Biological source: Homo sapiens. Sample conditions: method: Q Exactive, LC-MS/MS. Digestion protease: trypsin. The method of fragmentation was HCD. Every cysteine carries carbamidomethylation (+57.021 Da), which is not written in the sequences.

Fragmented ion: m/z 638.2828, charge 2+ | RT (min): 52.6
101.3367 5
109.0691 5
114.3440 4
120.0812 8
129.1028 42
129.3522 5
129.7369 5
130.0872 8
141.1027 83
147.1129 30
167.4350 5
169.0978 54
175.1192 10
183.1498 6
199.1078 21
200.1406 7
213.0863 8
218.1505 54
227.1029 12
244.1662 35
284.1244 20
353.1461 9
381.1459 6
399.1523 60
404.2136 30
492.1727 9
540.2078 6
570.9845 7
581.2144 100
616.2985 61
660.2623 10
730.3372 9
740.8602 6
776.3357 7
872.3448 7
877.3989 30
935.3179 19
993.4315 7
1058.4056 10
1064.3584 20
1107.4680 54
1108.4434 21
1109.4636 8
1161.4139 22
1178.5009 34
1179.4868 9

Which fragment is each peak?
147.11 [y1 +K], 218.15 [y2 +A], 404.21 [y4 +AD], 616.30 [y6 +PD], 730.34 [y7 +N], 877.40 [y8 +F], 1107.47 [y10 +N[Deamidated]D], 1178.50 [y11 +A], 169.10 [b2 +PA], 284.12 [b3 +N[Deamidated]], 399.15 [b4 +D], 660.26 [b6 +FN], 872.34 [b8 +PD], 1058.41 [b10 +AD], 129.10 [y1-H2O], 130.09 [y1-NH3], 200.14 [y2-H2O], 381.15 [b4-H2O], 141.10 [a2], 213.09 [internal PD], 492.17 [internal N[Deamidated]DFN], 120.08 [imm(F)]

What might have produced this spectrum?
#1 PAN[Deamidated]DFNPDADAK, 0.99

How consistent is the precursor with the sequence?
Theoretical m/z 638.2780; mass error +7.5 ppm.

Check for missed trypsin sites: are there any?
Zero.